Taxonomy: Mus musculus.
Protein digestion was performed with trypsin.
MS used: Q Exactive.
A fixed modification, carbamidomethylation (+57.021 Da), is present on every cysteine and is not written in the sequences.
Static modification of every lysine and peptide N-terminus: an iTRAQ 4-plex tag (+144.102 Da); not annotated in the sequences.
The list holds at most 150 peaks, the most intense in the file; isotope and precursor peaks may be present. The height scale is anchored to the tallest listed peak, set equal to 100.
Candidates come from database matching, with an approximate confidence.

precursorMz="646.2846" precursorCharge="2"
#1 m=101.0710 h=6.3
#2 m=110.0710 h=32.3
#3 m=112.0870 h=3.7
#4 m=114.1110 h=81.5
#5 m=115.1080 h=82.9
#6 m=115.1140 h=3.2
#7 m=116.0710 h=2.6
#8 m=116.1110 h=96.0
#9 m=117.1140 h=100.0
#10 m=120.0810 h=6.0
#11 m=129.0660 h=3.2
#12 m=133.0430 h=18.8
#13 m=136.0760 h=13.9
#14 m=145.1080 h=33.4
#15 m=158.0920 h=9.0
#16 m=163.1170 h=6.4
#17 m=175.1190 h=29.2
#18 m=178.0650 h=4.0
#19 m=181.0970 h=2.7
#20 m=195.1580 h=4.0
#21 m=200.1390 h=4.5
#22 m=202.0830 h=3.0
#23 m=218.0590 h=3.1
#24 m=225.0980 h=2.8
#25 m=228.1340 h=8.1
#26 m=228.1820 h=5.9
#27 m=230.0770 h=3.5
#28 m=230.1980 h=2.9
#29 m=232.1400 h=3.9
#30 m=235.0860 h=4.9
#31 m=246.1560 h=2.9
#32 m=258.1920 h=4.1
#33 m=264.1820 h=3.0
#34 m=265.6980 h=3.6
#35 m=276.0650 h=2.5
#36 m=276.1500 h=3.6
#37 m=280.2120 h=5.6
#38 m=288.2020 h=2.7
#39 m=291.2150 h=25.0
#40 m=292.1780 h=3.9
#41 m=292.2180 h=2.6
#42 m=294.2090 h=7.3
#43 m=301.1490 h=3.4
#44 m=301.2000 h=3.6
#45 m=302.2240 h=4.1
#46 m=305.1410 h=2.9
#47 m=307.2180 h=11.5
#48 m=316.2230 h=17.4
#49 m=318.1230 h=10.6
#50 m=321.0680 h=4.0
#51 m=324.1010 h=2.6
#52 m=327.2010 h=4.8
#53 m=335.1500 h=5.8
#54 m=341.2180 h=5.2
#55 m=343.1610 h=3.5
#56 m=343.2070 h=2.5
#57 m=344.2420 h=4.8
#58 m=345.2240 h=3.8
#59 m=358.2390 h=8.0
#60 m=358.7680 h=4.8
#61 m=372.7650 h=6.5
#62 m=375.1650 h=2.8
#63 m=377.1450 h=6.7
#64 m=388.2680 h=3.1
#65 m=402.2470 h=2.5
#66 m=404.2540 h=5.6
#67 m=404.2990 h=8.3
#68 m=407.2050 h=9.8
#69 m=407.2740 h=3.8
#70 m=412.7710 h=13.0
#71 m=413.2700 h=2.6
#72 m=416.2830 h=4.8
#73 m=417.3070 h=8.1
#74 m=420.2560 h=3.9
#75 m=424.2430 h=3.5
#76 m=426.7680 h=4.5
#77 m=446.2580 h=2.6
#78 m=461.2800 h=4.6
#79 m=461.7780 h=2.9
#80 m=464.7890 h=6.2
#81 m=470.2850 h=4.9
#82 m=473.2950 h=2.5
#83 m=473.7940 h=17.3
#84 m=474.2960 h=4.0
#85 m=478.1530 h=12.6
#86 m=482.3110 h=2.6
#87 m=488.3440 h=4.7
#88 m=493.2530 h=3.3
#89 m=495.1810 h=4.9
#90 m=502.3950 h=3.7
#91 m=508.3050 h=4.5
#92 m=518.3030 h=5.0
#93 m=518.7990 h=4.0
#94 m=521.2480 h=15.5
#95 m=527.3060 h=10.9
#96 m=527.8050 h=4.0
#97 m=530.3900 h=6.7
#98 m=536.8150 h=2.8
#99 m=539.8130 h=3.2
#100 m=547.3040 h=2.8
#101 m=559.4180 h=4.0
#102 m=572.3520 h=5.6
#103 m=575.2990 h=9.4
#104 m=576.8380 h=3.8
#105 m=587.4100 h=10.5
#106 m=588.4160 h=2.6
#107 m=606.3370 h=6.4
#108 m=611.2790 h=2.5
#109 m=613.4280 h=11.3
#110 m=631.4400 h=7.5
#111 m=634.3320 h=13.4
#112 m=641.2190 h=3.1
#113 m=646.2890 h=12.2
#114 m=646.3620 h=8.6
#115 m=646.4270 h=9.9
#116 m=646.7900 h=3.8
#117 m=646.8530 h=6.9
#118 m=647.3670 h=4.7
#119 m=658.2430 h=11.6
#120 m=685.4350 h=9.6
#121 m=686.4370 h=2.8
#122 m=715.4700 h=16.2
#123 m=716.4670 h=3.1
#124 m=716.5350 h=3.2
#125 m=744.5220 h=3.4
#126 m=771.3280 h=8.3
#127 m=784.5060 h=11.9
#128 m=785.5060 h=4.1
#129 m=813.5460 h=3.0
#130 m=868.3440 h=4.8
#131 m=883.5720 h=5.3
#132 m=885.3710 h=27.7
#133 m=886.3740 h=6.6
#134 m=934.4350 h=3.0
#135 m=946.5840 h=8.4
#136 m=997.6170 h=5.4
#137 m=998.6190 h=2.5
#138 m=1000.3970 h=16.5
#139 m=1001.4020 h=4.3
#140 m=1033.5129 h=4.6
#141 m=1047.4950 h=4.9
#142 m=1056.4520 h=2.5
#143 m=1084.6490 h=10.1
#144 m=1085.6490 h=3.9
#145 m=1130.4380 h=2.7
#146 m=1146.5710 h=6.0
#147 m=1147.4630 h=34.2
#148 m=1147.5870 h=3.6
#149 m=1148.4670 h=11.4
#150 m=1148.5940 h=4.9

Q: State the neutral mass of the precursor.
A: With 1.00728 as the proton mass, (m/z − 1.00728) × 2 = 1290.555 Da.

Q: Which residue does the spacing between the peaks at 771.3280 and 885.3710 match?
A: The step is 114.0430; asparagine (N) has residue mass 114.0429 and matches it.

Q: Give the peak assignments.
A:
m/z 175.1190: y1+
m/z 335.1500: y2+
m/z 495.1810: y3+
m/z 658.2430: y4+
m/z 771.3280: y5+
m/z 885.3710: y6+
m/z 1000.3970: y7+
m/z 292.1780: b1+
m/z 407.2050: b2+
m/z 521.2480: b3+
m/z 634.3320: b4+
m/z 158.0920: y1-NH3+
m/z 318.1230: y2-NH3+
m/z 478.1530: y3-NH3+
m/z 641.2190: y4-NH3+
m/z 868.3440: y6-NH3+
m/z 264.1820: a1+
m/z 493.2530: a3+
m/z 606.3370: a4+
m/z 646.2890: prec++
m/z 343.1610: int. DNL
m/z 112.0870: imm R-NH3
m/z 120.0810: imm F
m/z 133.0430: imm C(cam)
m/z 136.0760: imm Y
m/z 145.1080: whole tag
m/z 114.1110: tag reporter
m/z 115.1080: tag reporter
m/z 115.1140: tag reporter
m/z 116.1110: tag reporter
m/z 117.1140: tag reporter
m/z 646.7900: prec++ M+1
m/z 886.3740: y6+ M+1
m/z 1001.4020: y7+ M+1

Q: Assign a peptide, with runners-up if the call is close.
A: FDNLYCCR, secure